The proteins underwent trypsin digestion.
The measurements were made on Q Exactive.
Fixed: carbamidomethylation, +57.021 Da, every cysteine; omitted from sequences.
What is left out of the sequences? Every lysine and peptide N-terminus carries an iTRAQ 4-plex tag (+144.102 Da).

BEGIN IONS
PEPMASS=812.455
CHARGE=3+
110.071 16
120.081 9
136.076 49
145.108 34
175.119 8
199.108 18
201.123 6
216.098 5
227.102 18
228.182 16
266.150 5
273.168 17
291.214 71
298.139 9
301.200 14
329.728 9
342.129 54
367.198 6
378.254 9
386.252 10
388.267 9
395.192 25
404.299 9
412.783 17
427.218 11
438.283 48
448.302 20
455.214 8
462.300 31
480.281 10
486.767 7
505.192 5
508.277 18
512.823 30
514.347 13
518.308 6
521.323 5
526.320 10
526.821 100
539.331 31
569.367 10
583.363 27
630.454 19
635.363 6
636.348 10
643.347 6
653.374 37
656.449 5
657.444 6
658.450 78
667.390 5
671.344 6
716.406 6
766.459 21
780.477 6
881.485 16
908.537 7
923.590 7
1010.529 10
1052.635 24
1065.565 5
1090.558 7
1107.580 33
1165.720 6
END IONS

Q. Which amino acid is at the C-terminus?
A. K, lysine.

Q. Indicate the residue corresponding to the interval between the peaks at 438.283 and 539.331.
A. The separation is 101.048, consistent with threonine (T) at residue mass 101.048.

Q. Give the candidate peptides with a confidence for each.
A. QLKPPAELYPEDINTFK, 0.99

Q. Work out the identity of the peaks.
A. {"120.081": "F immonium", "136.076": "Y immonium", "145.108": "whole tag", "199.108": "internal-PE-CO", "216.098": "internal-NT", "227.102": "internal-PE", "266.150": "internal-PPA", "273.168": "b1", "291.214": "y1", "298.139": "internal-PAE", "329.728": "b3++", "342.129": "internal-PED", "378.254": "b4++", "386.252": "b2", "395.192": "internal-PPAE", "438.283": "y2", "455.214": "internal-PEDI", "462.300": "b6++", "505.192": "internal-YPED", "508.277": "internal-PPAEL", "518.308": "b7-NH3++", "521.323": "y3-H2O", "526.821": "b7++", "539.331": "y3", "583.363": "b8++", "630.454": "a3", "635.363": "y4-H2O", "636.348": "y4-NH3", "653.374": "y4", "658.450": "b3", "671.344": "internal-PPAELY", "766.459": "y5", "881.485": "y6", "923.590": "b6", "1010.529": "y7", "1052.635": "b7", "1090.558": "y8-NH3", "1107.580": "y8", "1165.720": "b8"}